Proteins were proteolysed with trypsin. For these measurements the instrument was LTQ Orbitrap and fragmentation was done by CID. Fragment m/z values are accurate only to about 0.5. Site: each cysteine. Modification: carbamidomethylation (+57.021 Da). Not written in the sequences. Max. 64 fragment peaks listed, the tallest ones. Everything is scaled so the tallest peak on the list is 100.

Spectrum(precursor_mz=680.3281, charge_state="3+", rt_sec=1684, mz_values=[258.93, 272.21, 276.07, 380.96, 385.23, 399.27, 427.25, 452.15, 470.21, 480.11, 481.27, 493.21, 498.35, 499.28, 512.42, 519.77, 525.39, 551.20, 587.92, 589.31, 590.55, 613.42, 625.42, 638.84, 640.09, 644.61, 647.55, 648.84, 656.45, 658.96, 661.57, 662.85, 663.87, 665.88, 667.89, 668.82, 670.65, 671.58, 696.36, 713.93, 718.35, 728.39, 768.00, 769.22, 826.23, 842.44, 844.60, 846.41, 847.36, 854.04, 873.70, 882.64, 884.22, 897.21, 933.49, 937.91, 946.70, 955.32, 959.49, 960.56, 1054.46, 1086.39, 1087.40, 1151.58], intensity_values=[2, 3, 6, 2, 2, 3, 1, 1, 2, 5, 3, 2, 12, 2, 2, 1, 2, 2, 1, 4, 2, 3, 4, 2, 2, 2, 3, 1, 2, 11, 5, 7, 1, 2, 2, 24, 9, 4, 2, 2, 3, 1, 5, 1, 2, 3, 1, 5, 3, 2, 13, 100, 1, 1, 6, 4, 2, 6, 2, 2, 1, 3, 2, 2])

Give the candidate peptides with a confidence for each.
  FQGGDNAGHTVINDYGVFK	99%

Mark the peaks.
613.42 [y_5+], 768.00 [y_14++], 842.44 [y_7+], 854.04 [y_16++], 873.70 [b_17++ or y_17-H2O++], 882.64 [y_17++]

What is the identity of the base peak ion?
The ion y_17++ accounts for m/z 882.64: the last 17 residues (GGDNAGHTVINDYGVFK), charge 2+.

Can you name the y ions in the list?
y5, y7, y14, y16 and y17.

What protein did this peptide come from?
Adenylosuccinate synthetase (purA, A0A5D0WUW0, Acetobacterium wieringae), residues 33 to 51.